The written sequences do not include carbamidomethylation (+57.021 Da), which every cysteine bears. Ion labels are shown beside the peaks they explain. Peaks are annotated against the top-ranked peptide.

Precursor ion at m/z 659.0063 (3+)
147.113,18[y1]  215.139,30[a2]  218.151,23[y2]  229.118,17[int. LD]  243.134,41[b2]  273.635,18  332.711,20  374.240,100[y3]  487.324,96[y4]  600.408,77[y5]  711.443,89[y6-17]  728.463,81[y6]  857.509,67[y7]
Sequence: LELDDVTSNMEQIIK[+27.9949]AK
Confidence: good, 90%
Mods: formylation on K15
Molecular formula: C84H143N21O31S
Mass error: -0.4 ppm
Backbone bonds with an ion: 8 of 16
Order not shown by the fragments: L1-E2, L3-M10

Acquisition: The biological material was derived from Mus musculus. The sample: material: soleus muscle fiber sarcoplasm, laser-microdissected; extract: tryptic digest. Digestion: trypsin. What were the spectra measured on? Q Exactive.